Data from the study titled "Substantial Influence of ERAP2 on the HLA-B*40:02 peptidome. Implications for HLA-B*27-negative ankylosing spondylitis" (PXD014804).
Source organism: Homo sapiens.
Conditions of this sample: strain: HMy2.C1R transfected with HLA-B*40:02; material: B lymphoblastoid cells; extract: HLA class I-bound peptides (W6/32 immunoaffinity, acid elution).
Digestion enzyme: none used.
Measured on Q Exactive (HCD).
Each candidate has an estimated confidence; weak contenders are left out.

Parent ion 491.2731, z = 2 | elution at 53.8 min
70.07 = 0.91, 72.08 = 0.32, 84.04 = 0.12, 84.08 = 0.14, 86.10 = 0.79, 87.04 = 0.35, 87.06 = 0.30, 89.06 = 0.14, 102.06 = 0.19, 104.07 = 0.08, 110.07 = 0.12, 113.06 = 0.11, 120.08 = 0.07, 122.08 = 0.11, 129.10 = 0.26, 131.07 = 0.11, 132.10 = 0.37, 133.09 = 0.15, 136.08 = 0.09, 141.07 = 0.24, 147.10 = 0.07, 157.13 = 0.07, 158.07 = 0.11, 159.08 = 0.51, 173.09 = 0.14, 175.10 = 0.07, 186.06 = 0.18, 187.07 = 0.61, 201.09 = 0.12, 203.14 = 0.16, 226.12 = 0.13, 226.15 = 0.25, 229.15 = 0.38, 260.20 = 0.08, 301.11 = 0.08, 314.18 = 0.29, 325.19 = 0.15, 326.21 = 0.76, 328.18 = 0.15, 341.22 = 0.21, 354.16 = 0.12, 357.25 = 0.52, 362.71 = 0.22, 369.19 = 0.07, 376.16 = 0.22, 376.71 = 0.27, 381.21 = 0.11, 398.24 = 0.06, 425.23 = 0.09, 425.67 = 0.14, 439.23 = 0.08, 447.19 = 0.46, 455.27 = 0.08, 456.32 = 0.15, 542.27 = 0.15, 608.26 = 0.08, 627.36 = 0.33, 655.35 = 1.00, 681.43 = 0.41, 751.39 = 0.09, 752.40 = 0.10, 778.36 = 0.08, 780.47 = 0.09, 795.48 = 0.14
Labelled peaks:
* 132.10 = y1
* 260.20 = y2
* 357.25 = y3
* 456.32 = y4
* 681.43 = y6
* 341.22 = y6^2
* 398.24 = y7^2
* 187.07 = b2
* 301.11 = b3
* 159.08 = a2
* 325.19 = int(PQV)
* 439.23 = int(NPQV)
* 70.07 = Imm-P
* 72.08 = Imm-V
* 84.04 = Imm-E-H2O
* 84.08 = Imm-K-NH3
* 86.10 = Imm-L/I
* 87.06 = Imm-N
* 102.06 = Imm-E
Peptide: GENPQVPKL
Confidence in the match: 99%
Mods: none | Calculated monoisotopic mass: 980.5291 Da | Bonds covered: 6 of 8 | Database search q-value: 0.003 | Species: Homo sapiens | Neutral mass: 980.532 Da | Stretches of unproven order: G1-E2, P4-Q5